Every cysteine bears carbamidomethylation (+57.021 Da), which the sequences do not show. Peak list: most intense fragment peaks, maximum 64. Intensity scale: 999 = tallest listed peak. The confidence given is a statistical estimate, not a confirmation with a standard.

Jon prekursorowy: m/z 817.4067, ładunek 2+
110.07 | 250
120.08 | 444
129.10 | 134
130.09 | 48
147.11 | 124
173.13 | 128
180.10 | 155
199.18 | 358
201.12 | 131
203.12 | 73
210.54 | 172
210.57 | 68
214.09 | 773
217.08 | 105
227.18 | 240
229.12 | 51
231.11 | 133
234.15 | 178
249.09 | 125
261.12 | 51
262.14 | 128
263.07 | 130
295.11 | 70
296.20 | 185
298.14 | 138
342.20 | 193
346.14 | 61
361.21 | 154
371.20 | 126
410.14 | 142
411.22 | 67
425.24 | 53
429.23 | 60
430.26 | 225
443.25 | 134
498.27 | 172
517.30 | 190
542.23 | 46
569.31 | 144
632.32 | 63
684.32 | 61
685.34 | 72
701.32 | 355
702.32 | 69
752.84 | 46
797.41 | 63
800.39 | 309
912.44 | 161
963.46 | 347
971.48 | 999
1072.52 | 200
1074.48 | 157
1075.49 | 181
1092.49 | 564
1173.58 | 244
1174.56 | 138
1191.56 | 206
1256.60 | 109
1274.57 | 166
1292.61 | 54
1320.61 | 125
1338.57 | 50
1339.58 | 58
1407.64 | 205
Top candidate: ILDTVEYVSNEHSK
Match confidence: 0.99
Elemental formula: C71H112N18O26
Precursor error: -0.4 ppm
Source protein: GTPase Der (der, Q182W6)
Residues: 342-355
Neutral mass: 1632.799 Da
Fragment assignments:
110.07 | 250 imm(H)
120.08 | 444 n/a
129.10 | 134 y1-H2O
130.09 | 48 y1-NH3
147.11 | 124 y1
173.13 | 128 n/a
180.10 | 155 n/a
199.18 | 358 a2
201.12 | 131 n/a
203.12 | 73 n/a
210.54 | 172 n/a
210.57 | 68 n/a
214.09 | 773 n/a
217.08 | 105 n/a
227.18 | 240 b2
229.12 | 51 n/a
231.11 | 133 n/a
234.15 | 178 y2
249.09 | 125 n/a
261.12 | 51 n/a
262.14 | 128 n/a
263.07 | 130 n/a
295.11 | 70 n/a
296.20 | 185 n/a
298.14 | 138 n/a
342.20 | 193 b3
346.14 | 61 n/a
361.21 | 154 n/a
371.20 | 126 y3
410.14 | 142 n/a
411.22 | 67 n/a
425.24 | 53 b4-H2O
429.23 | 60 int(LDTV)
430.26 | 225 n/a
443.25 | 134 b4
498.27 | 172 n/a
517.30 | 190 n/a
542.23 | 46 n/a
569.31 | 144 n/a
632.32 | 63 n/a
684.32 | 61 n/a
685.34 | 72 n/a
701.32 | 355 y6
702.32 | 69 n/a
752.84 | 46 n/a
797.41 | 63 n/a
800.39 | 309 y7
912.44 | 161 n/a
963.46 | 347 y8
971.48 | 999 n/a
1072.52 | 200 n/a
1074.48 | 157 y9-H2O
1075.49 | 181 y9-H2O isotope
1092.49 | 564 y9
1173.58 | 244 n/a
1174.56 | 138 n/a
1191.56 | 206 y10
1256.60 | 109 n/a
1274.57 | 166 n/a
1292.61 | 54 y11
1320.61 | 125 n/a
1338.57 | 50 n/a
1339.58 | 58 n/a
1407.64 | 205 y12
Further peaks fit a co-eluting peptide: FM(ox)DM(ox)YDLDAHVDK, charge 2, m/z 816.34; its peaks: 262.14: y2, 295.11: b2, 361.21: y3, 410.14: b3, 498.27: y4, 569.31: y5, 797.41: y7

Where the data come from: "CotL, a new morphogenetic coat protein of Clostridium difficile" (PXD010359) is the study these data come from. Material from Clostridioides difficile 630 was analysed. The sample: strain: 630; material: spores; extract: total spore proteins, urea 8 M. For digestion, trypsin was used. Instrument: Q Exactive HF, HCD.